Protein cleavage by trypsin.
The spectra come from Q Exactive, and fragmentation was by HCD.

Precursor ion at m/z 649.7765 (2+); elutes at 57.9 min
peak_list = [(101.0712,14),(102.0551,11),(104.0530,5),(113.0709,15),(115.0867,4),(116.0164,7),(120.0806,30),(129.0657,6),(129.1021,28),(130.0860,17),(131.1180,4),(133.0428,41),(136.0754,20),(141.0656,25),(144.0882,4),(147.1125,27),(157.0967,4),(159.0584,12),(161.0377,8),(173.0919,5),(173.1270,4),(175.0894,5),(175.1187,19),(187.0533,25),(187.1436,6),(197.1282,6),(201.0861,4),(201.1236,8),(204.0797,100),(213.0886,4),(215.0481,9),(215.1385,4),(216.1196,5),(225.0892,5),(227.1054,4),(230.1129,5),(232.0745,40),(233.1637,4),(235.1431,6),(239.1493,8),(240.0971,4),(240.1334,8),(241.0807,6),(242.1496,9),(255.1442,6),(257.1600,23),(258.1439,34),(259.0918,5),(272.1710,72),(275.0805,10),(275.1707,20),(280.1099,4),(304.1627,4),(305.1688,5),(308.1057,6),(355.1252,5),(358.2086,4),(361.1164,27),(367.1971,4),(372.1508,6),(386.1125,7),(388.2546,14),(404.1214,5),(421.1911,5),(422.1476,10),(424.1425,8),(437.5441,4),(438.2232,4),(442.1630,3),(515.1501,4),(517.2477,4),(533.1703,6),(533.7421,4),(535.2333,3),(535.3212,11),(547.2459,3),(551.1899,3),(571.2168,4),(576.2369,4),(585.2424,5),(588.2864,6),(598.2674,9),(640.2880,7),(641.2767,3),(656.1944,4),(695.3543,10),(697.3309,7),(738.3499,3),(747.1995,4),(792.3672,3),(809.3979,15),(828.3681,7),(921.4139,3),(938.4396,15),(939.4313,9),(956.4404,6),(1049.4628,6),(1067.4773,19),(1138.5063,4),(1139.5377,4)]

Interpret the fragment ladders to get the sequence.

The 2+ precursor at m/z 649.7765 corresponds to a neutral mass of 1297.538 Da.

y series from the C-terminal end, starting value H2O + H+ (19.018):
y1 147.1125: +128.0947 = K
y2 275.1707: +128.0582 = Q
y3 388.2546: +113.0839 = L/I
y4 535.3212: +147.0666 = F
y5 695.3543: +160.0331 = C(+57.02)
y6 809.3979: +114.0436 = N
y7 938.4396: +129.0417 = E
y8 1067.4773: +129.0377 = E
y9 1138.5063: +71.0290 = A
From the last y ion to the whole peptide (MH+): 160.04 = C(+57.02)

Stepping through the b ions from the N-terminus, beginning from a proton (1.007):
b2 232.0745: +231.0672 = a gap consistent with A + C(+57.02)
b3 361.1164: +129.0419 = E

C[+57.0215]AEENC[+57.0215]FIQK matches; calculated mass 1297.543 Da. The ladders do not distinguish L from I.

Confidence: very strong
Marked peaks:
147.11 y(1) +K
275.17 y(2) +Q
388.25 y(3) +I
535.32 y(4) +F
695.35 y(5) +C[+57.0215]
809.40 y(6) +N
938.44 y(7) +E
1067.48 y(8) +E
1138.51 y(9) +A
232.07 b(2) +C[+57.0215]A
361.12 b(3) +E
129.10 y(1)-H2O
130.09 y(1)-NH3
257.16 y(2)-H2O
258.14 y(2)-NH3
792.37 y(6)-NH3
921.41 y(7)-NH3
1049.46 y(8)-H2O
747.20 b(6)-NH3
133.04 a(1)
204.08 a(2)
173.09 int. AE-CO
201.09 int. AE
241.08 int. EE-H2O
242.15 int. IQ
259.09 int. EE
275.08 int. NC[+57.0215]
280.11 int. C[+57.0215]F-CO
308.11 int. C[+57.0215]F
386.11 int. ENC[+57.0215]-H2O
404.12 int. ENC[+57.0215]
421.19 int. C[+57.0215]FI
422.15 int. NC[+57.0215]F
535.23 int. NC[+57.0215]FI
551.19 int. ENC[+57.0215]F
101.07 imm. Q
102.06 imm. E
120.08 imm. F